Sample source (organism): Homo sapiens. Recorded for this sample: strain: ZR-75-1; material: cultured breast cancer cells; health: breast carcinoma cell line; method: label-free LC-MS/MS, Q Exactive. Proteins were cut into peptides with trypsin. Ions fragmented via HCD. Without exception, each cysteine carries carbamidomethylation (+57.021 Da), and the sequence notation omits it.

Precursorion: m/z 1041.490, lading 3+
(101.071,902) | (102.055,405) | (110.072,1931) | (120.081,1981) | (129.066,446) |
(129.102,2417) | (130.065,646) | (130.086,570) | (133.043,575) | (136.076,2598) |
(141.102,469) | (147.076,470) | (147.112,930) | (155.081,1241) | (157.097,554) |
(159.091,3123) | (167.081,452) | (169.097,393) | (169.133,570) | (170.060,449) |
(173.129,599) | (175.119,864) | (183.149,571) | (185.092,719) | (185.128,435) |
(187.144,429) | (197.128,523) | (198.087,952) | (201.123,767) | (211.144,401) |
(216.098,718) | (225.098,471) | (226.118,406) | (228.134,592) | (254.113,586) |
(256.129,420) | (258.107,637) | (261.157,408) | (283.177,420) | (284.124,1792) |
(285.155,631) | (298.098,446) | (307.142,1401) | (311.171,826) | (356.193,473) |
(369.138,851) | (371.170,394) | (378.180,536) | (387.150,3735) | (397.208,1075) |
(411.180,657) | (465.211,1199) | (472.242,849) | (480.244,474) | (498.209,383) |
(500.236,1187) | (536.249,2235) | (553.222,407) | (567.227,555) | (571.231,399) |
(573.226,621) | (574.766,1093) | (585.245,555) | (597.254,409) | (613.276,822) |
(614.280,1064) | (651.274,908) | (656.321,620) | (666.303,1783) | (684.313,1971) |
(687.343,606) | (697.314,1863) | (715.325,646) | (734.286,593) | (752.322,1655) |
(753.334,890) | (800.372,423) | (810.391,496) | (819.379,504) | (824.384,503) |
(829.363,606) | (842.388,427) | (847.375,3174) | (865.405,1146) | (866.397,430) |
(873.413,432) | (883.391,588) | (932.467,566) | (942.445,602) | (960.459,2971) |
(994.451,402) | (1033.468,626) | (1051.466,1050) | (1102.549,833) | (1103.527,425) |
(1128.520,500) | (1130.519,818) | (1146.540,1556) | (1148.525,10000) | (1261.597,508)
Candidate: ICHSSVYIWPSSDINTIPGELTDASACK as its M+1 isotope, weak, 50%; else ICHSSVYIWPSSDIN[+0.9840]TIPGELTDASACK, weak, 40%
Protein match: Ufm1-specific protease 2 (UFSP2, Q9NUQ7)
Residues: 55-82
Species: Homo sapiens
Fragment annotation (first sequence): 147.112 [y1]; 307.142 [y2]; 378.180 [y3]; 465.211 [y4]; 536.249 [y5]; 651.274 [y6]; 752.322 [y7]; 865.405 [y8]; 994.451 [y9]; 1051.466 [y10]; 1148.525 [y11]; 574.766 [y11^2]; 1261.597 [y12]; 411.180 [b3]; 498.209 [b4]; 585.245 [b5]; 684.313 [b6]; 847.375 [b7]; 960.459 [b8]; 1146.540 [b9]; 129.102 [y1-H2O]; 130.086 [y1-NH3]; 1033.468 [y10-H2O]; 1130.519 [y11-H2O]; 567.227 [b5-H2O]; 284.124 [b5-H2O^2]; 666.303 [b6-H2O]; 829.363 [b7-H2O]; 942.445 [b8-H2O]; 1128.520 [b9-H2O]; 656.321 [a6]; 819.379 [a7]; 932.467 [a8]; 155.081 [int PG]; 157.097 [int PS-CO]; 167.081 [int PS-H2O]; 183.149 [int IP-CO]; 185.092 [int PS]; 198.087 [int NT-H2O]; 211.144 [int IP]; 216.098 [int NT]; 225.098 [int HS]; 228.134 [int IN]; 298.098 [int CH]; 371.170 [int WPS]; 387.150 [int PSSD]; 397.208 [int IPGE]; 500.236 [int PSSDI]; 614.280 [int PSSDIN]; 102.055 [immonium E]; 110.072 [immonium H]; 133.043 [immonium C(cam)]; 136.076 [immonium Y]; 159.091 [immonium W]